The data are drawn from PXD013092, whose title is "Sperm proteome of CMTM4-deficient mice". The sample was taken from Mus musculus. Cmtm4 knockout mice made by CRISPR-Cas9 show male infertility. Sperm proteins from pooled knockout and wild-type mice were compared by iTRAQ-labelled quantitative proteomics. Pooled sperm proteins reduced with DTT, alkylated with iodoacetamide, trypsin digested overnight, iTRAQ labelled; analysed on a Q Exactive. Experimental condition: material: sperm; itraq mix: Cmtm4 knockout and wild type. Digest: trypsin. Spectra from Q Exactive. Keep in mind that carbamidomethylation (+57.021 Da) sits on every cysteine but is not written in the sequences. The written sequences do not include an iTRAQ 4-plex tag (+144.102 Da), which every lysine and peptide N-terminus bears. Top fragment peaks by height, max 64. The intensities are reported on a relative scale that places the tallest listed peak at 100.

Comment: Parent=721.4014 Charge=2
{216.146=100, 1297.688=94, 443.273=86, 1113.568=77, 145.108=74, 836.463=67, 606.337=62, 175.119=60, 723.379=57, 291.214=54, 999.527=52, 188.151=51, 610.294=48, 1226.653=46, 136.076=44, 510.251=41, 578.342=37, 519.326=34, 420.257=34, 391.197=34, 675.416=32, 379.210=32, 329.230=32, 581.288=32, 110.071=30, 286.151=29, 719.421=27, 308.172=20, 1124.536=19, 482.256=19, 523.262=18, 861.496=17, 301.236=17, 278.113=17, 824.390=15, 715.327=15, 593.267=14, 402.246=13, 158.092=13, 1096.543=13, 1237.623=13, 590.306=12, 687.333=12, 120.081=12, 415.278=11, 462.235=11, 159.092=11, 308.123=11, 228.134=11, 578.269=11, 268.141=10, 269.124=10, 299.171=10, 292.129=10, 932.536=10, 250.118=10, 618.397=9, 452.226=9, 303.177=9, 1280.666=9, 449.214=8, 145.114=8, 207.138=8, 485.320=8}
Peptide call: AINYLISGYQR
Confidence: 99%
Close rivals: -
Mods: only the fixed ones | Elemental formula: C63[13C]3H104N17[15N]O18 | Precursor mass error: +2.5 ppm | Explained intensity: 63% | Cleavages seen: 9 of 10 | Source protein: Pregnancy zone protein (Pzp, Q61838) | Protein positions: 1016-1026 | Taxon: Mus musculus
Peak labels: [(136.076, "immonium Y"), (145.108, "cleaved tag"), (158.092, "y1-17"), (175.119, "y1"), (188.151, "a1"), (216.146, "b1"), (228.134, "int. IN"), (250.118, "int. NY-28"), (278.113, "int. NY"), (286.151, "y2-17"), (292.129, "int. YQ"), (301.236, "a2"), (303.177, "y2"), (308.123, "int. SGY"), (329.230, "b2"), (391.197, "int. INY"), (415.278, "a3"), (443.273, "b3"), (449.214, "y3-17"), (523.262, "y4"), (578.342, "a4"), (593.267, "y5-17"), (606.337, "b4"), (610.294, "y5"), (719.421, "b5"), (723.379, "y6"), (836.463, "y7"), (999.527, "y8"), (1096.543, "y9-17"), (1113.568, "y9"), (1226.653, "y10")]